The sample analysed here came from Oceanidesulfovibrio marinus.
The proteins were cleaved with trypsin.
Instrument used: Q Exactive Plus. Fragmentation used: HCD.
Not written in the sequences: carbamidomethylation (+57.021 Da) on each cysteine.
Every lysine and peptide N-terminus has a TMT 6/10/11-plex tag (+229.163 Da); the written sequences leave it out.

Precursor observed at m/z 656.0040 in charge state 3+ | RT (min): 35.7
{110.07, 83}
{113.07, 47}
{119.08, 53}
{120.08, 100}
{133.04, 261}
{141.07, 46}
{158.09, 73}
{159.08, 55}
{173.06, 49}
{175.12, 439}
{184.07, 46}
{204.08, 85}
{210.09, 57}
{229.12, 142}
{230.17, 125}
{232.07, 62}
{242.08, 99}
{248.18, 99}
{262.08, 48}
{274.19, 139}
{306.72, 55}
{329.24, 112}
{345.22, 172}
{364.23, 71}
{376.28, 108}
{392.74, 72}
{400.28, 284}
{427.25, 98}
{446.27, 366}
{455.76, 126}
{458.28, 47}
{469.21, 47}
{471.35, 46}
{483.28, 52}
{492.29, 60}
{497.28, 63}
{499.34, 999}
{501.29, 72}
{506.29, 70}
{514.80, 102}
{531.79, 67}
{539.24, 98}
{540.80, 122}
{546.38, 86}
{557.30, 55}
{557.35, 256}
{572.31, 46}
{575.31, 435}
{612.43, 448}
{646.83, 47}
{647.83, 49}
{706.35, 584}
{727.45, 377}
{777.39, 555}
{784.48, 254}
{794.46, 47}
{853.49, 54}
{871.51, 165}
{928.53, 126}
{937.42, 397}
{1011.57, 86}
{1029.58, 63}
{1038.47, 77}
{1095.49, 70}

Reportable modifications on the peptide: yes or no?
Yes, list deamidation on N5.

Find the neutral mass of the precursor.
The calculation (m/z − 1.00728) × 3 returns 1964.990 Da.

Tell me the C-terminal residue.
Arginine (R)

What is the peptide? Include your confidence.
VAVIN(+0.98)GSGTCAMETAVR
Chance of being right: 99%
Close rivals: none

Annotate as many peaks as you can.
133.04 = immonium C(cam) | 141.07 = int GT-18 | 158.09 = y1-17 | 159.08 = int GT | 173.06 = int N(+0.98)G | 175.12 = y1 | 204.08 = int CA-28 | 229.12 = int IN(+0.98) | 230.17 = whole tag | 232.07 = int CA | 262.08 = int TC | 274.19 = y2 | 329.24 = b1 | 345.22 = y3 | 400.28 = b2 | 446.27 = y4 | 469.21 = y8^2+ | 471.35 = a3 | 499.34 = b3 | 539.24 = y10-18^2+ | 557.30 = y5-18 | 575.31 = y5 | 612.43 = b4 | 706.35 = y6 | 727.45 = b5 | 777.39 = y7 | 784.48 = b6 | 853.49 = b7-18 | 871.51 = b7 | 928.53 = b8 | 937.42 = y8 | 1011.57 = b9-18 | 1029.58 = b9 | 1038.47 = y9 | 1095.49 = y10

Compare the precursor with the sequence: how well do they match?
Calculation gives m/z 656.0027, hence an error of +2.0 ppm.